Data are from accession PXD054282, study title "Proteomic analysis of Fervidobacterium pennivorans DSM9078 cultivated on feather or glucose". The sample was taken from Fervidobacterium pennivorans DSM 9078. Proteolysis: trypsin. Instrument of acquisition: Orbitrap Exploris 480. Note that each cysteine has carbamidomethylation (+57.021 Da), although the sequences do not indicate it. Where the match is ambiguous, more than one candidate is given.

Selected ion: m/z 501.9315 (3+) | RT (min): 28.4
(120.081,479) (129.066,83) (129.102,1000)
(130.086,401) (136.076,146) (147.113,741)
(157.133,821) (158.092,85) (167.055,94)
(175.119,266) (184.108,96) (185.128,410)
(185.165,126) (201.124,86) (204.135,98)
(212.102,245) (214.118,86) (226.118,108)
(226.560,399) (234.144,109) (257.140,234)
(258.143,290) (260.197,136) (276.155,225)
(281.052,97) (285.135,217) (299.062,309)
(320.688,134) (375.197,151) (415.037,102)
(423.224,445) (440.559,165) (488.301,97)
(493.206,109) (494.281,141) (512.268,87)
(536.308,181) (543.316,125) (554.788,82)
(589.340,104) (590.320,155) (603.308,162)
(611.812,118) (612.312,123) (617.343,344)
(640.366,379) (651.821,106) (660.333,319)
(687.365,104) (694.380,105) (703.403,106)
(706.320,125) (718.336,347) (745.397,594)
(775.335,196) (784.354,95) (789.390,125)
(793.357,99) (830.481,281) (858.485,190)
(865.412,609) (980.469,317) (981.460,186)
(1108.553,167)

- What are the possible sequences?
  IAPNKDGNSAIFEK (prob. 99%)

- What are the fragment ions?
  imm(F)	120.08
y1-H2O	129.10
y1-NH3	130.09
y1	147.11
a2	157.13
b2	185.13
y2-H2O	258.14
y2	276.16
y3	423.22
y12(3+)	440.56
y4	536.31
y10(2+)	554.79
y5-H2O	589.34
y5-NH3	590.32
y11(2+)	611.81
y11(2+) M+1	612.31
y12-NH3(2+)	651.82
y12(2+)	660.33
y6	694.38
y9	980.47
y10	1108.55